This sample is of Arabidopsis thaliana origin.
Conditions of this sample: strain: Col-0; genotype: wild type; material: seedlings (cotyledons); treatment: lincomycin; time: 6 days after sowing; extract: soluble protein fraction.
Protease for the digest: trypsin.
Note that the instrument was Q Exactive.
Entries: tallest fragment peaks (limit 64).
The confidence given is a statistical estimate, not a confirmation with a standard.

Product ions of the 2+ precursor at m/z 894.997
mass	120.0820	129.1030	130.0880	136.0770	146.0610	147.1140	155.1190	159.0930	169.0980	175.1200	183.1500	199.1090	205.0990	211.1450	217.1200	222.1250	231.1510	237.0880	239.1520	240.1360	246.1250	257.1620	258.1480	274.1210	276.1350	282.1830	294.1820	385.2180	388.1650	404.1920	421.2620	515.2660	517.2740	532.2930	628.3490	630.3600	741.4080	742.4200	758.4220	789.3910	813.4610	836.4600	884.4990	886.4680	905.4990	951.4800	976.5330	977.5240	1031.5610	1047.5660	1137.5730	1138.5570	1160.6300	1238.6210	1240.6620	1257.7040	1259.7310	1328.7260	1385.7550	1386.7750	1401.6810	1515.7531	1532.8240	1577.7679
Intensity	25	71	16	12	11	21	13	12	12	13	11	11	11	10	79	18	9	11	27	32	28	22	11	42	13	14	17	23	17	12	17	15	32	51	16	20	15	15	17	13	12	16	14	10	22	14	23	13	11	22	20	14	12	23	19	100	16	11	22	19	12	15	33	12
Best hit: KQFGAPLAAFQLNQQK
Match confidence: 99%
Calculated monoisotopic mass: 1787.9683 Da | Share of listed intensity explained: 63% | Bonds covered: 13 of 15 | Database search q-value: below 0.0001 | Neutral mass: 1787.979 Da
Ion assignments: imm F = 120.08, y(1)-H2O = 129.10, y(1)-NH3 = 130.09, y(1) = 147.11, AP internal = 169.10, PL-CO internal = 183.15, FG internal = 205.10, PL internal = 211.15, b(2)-H2O = 239.15, b(2)-NH3 = 240.14, b(2) = 257.16, y(2)-NH3 = 258.15, QF internal = 276.14, APL internal = 282.18, y(3)-H2O = 385.22, QFGA internal = 404.19, b(5)-NH3 = 515.27, y(4) = 517.27, b(5) = 532.29, b(12)-NH3++ = 628.35, y(5) = 630.36, b(7) = 742.42, y(6) = 758.42, b(8) = 813.46, b(9) = 884.50, parent-NH3++ = 886.47, y(7) = 905.50, y(8) = 976.53, b(10) = 1031.56, y(9) = 1047.57, y(10) = 1160.63, y(11)-NH3 = 1240.66, y(11) = 1257.70, y(12) = 1328.73, y(13) = 1385.76, b(13) = 1386.78, y(14) = 1532.82